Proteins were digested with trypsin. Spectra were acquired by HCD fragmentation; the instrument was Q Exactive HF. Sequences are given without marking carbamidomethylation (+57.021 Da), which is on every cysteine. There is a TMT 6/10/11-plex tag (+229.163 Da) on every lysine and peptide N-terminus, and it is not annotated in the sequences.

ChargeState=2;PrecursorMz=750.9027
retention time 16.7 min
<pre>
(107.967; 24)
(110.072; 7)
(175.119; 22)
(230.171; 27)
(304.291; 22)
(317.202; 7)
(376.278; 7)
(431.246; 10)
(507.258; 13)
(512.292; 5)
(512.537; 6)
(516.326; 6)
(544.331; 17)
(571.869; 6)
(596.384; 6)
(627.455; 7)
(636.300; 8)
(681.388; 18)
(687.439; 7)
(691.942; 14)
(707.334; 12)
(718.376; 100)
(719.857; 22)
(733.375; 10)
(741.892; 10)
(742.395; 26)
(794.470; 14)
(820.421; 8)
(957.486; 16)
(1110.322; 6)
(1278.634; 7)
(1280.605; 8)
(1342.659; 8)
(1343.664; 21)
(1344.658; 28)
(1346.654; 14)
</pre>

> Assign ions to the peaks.
110.072 (imm(H)) | 175.119 (y1) | 230.171 (cleaved tag) | 317.202 (b1) | 431.246 (b2) | 507.258 (y5) | 516.326 (a3) | 544.331 (b3) | 636.300 (y6) | 681.388 (b4) | 707.334 (y7) | 741.892 (prec-H2O^2) | 742.395 (prec-NH3^2) | 794.470 (b5) | 820.421 (y8) | 957.486 (y9)

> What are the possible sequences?
SNLHIAESTSGR 99%

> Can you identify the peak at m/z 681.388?
The ion b4 gives the peak at m/z 681.388; it corresponds to the first 4 residues (SNLH), charge 1+.

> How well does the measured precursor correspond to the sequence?
Calculated m/z 750.9020 implies an error of +0.9 ppm.

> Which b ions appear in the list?
b1, b2, b3, b4 and b5.

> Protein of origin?
Large ribosomal subunit protein uL22m (Mrpl22, P0C2C0), residues 132 to 143.